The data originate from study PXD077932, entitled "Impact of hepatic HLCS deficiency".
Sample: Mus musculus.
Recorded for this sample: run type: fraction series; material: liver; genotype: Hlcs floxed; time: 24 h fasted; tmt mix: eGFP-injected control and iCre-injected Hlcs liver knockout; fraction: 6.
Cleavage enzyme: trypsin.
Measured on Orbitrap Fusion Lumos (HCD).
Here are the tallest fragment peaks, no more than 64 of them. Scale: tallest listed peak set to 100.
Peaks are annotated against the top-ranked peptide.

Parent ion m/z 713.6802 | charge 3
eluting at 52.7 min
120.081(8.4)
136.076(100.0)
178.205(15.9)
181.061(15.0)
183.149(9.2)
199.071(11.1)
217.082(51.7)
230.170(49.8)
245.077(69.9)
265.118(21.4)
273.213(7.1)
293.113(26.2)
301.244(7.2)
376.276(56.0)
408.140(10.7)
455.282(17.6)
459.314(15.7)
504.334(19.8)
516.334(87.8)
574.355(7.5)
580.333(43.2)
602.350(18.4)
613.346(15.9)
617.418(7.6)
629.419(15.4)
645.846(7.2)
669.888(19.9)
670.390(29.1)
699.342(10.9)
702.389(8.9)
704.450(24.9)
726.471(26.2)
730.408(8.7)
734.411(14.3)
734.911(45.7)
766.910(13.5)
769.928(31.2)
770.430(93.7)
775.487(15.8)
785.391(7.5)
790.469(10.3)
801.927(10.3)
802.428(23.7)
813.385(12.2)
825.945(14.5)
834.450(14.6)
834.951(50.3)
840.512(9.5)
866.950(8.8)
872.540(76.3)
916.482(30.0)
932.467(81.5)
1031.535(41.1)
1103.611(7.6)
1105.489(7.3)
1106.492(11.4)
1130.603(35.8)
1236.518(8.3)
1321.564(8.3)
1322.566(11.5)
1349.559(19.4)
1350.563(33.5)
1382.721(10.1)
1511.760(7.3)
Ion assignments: 136.08 (Y immonium) | 217.08 (a2) | 230.17 (tag ion) | 245.08 (b2) | 376.28 (y1) | 408.14 (b3) | 459.31 (y2-CH4SO) | 516.33 (y3-CH4SO) | 580.33 (y3) | 629.42 (y4-CH4SO) | 726.47 (y5-CH4SO) | 769.93 (y12-CH4SO++) | 790.47 (y5) | 801.93 (y12++) | 840.51 (y6-CH4SO) | 1321.56 (a11) | 1322.57 (a11 iso1) | 1349.56 (b11)
Peptide call: DEYEAEINRDNPLGM[Oxidation]K[TMT6plex], probability 65%